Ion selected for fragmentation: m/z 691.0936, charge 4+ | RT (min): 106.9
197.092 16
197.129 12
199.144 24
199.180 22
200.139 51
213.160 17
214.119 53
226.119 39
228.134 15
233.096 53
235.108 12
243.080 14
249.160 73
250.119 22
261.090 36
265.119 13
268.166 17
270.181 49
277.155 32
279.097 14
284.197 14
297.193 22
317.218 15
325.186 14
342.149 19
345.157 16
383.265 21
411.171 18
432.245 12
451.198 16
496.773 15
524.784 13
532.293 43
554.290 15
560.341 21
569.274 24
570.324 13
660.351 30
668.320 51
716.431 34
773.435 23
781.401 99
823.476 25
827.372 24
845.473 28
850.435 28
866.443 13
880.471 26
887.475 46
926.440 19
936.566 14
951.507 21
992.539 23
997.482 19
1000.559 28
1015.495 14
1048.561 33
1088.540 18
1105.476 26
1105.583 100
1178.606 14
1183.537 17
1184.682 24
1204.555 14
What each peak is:
y3 +AVK 317.218
y4 +D 432.245
y5 +K 560.341
y7 +GV 716.431
y8 +E 845.473
y9 +F 992.539
y9++ 496.773
y10++ +D 554.290
y11 +A 1178.606
b2 +EM 261.090
b2-H2O 243.080
b3-H2O 342.149
b5-H2O 569.274
a2 233.096
Call: EMVNLPDTRPEMVAADFEGVKDAVK
Match confidence: strong
Runners-up: none
PTMs: none
Formula: C119H193N31O40S2
Calculated mass: 2760.3463 Da
Precursor error: -0.3 ppm
Bond coverage: 9 of 24
Organism: Dicentrarchus labrax
Likely interfering peptide: YLGPAVLMQAYR (2+), giving b2 277.155, y5 668.320, y6 781.401, y7 880.471, y8 951.507, y9 1048.561, y10 1105.583

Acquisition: The sample comes from Dicentrarchus labrax. The sample: material: liver; time: 85 days of feeding. Proteolysis was carried out with trypsin. Run on Q Exactive.